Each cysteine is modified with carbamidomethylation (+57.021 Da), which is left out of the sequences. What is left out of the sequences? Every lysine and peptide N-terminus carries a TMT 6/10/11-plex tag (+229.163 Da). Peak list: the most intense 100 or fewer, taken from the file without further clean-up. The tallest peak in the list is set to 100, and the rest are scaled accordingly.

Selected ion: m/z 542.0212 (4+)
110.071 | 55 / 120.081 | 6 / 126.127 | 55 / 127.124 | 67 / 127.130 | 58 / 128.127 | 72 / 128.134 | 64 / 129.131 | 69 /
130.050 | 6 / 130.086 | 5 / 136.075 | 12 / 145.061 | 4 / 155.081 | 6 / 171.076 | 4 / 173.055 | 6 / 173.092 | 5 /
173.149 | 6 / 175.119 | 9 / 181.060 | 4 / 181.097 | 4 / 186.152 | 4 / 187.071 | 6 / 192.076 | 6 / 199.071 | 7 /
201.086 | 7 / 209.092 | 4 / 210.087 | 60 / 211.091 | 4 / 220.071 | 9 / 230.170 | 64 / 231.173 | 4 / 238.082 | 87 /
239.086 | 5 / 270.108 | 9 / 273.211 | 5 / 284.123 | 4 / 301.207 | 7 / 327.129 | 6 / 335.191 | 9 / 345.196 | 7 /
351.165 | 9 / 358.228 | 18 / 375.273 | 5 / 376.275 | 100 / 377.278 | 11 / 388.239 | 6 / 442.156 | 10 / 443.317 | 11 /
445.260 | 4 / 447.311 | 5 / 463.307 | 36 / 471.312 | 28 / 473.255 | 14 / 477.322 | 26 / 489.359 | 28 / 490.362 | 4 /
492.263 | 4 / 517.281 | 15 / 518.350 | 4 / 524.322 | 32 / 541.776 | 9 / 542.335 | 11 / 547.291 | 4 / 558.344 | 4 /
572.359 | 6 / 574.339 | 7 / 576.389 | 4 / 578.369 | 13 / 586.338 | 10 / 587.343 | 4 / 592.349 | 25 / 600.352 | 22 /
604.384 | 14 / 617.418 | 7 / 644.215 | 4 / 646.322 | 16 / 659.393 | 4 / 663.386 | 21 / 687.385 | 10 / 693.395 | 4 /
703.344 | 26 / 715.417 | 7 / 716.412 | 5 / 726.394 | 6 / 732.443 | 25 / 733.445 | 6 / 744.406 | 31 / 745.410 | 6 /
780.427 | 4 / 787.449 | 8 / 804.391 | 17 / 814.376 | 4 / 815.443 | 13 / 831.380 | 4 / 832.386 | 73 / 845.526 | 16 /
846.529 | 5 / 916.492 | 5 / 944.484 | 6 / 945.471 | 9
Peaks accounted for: 376.275 -> y1 +K, 477.322 -> y2 +T, 578.369 -> y3 +T, 693.395 -> y4 +D, 780.427 -> y5 +S, 301.207 -> b1 +A, 358.228 -> b2 +G, 471.312 -> b3 +L, 600.352 -> b4 +E, 687.385 -> b5 +S, 744.406 -> b6 +G, 815.443 -> b7 +A, 944.484 -> b8 +E, 726.394 -> b6-18, 273.211 -> a1, 443.317 -> a3, 572.359 -> a4, 659.393 -> a5, 716.412 -> a6, 787.449 -> a7, 916.492 -> a8, 270.108 -> internal-PGD, 284.123 -> internal-EPG, 327.129 -> internal-PGDG, 442.156 -> internal-PGDGD, 230.170 -> tag ion, 126.127 -> reporter, 127.124 -> reporter, 127.130 -> reporter, 128.127 -> reporter, 128.134 -> reporter, 129.131 -> reporter, 231.173 -> tag ion M+1, 377.278 -> y1 M+1, 745.410 -> b6 M+1
Suggested sequence: AGLESGAEPGDGDSDTTK
Reliability: confident
Theoretical neutral mass: 2164.0537 Da
Share of listed intensity explained: 50%
Backbone bonds with an ion: 13 of 17
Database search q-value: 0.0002
Protein match: H/ACA ribonucleoprotein complex subunit DKC1 (DKC1, O60832)
Location: 481-498
Species: Homo sapiens
Residues whose order the peaks leave open: P9-D13

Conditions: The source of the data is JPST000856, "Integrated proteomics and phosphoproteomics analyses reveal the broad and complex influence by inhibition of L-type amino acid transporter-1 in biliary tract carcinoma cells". Derived from Homo sapiens. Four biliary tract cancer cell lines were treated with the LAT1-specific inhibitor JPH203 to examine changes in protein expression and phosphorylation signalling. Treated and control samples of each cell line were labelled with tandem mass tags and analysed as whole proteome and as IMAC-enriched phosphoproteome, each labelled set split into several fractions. Experimental condition: strain: KKU-055; material: biliary tract cancer cells; extract: whole proteome. Digestion enzyme: trypsin. Instrument: Q Exactive.